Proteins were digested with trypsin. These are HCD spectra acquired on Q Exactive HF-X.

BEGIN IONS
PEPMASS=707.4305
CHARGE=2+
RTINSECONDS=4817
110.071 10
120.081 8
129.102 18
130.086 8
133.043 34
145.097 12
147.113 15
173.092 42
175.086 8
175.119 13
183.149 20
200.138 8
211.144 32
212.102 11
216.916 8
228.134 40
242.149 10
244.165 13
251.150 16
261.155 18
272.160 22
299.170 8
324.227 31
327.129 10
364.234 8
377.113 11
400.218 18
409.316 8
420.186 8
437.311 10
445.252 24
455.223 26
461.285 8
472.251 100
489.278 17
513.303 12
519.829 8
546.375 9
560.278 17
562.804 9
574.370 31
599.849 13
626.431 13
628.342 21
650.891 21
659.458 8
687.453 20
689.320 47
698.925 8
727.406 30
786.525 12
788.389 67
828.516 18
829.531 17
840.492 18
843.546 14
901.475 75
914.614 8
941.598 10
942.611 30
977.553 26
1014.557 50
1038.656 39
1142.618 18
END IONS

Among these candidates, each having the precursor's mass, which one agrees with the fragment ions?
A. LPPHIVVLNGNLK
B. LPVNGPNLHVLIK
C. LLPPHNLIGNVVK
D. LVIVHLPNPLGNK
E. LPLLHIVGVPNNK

The answer is LPLLHIVGVPNNK, option E. Counting the matched b and y ions gives 4 for A, 3 for B, 3 for C, 3 for D and 17 for E.

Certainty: 99%
Matched peaks: y1 +K at 147.11, y2 +N at 261.16, y4 +PN at 472.25, y6 +GV at 628.34, y7 +V at 727.41, y8 +I at 840.49, y9 +H at 977.55, y9 2+ at 489.28, y12 2+ +PLL at 650.89, b2 +LP at 211.14, b3 +L at 324.23, b4 +L at 437.31, b5 +H at 574.37, b6 +I at 687.45, b7 +V at 786.53, b8 +G at 843.55, b9 +V at 942.61, y1-H2O at 129.10, y1-NH3 at 130.09, y4-NH3 at 455.22, a2 at 183.15, a4 at 409.32, a5 at 546.38, a6 at 659.46, a9 at 914.61, p-NH3 2+ at 698.93, LLH internal at 364.23, PLLH internal at 461.29, imm H at 110.07
Probably mixed in: TDC(cam)PLTTPVLGLK/2 at m/z 707.88, with b3 at 377.11, y8 at 828.52, y9 at 941.60, y10 at 1038.66